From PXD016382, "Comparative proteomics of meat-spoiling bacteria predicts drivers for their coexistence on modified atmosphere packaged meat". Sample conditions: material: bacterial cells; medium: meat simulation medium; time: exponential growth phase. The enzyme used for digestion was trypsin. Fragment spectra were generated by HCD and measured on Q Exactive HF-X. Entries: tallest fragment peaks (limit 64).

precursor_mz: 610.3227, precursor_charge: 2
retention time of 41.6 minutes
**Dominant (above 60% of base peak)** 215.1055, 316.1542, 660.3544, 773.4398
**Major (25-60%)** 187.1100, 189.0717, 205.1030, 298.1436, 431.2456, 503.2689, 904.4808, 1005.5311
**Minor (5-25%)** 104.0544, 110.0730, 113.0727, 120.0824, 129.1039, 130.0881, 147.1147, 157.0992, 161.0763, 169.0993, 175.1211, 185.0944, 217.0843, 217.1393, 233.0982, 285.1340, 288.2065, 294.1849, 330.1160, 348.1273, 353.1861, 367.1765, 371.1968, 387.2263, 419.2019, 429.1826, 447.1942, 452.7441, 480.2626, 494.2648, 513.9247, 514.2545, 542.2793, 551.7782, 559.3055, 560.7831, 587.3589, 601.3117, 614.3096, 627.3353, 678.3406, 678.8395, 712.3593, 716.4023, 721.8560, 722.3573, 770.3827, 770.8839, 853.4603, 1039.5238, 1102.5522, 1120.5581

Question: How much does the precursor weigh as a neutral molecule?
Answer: 1218.631 Da, which is the difference m/z − 1.00728 multiplied by 2.

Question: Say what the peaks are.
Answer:
y1 +K	147.1147
y2 +F	294.1849
y3 +H	431.2456
y4 +Q	559.3055
y5 +T	660.3544
y6 +I	773.4398
y6^2	387.2263
y7 +M	904.4808
y7^2	452.7441
y8 +T	1005.5311
y8^2	503.2689
y9 +D	1120.5581
y9^2	560.7831
b2 +VD	215.1055
b3 +T	316.1542
b4 +M	447.1942
y1-18	129.1039
y1-17	130.0881
y4-17	542.2793
y8-18^2	494.2648
y9-18	1102.5522
y9-18^2	551.7782
b3-18	298.1436
b4-18	429.1826
a2	187.1100
a4	419.2019
precursor-18^2	601.3117
TM-28 internal	205.1030
DT internal	217.0843
TM internal	233.0982
DTM-18 internal	330.1160
DTM internal	348.1273
TQH internal	367.1765
ITQH internal	480.2626
imm. M	104.0544
imm. H	110.0730
imm. F	120.0824

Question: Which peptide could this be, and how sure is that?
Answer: VDTMITQHFK (confidence 99%)

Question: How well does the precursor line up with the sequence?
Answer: With a calculated m/z of 610.3106, the error comes to +19.8 ppm.

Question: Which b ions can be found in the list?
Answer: b2, b3 and b4.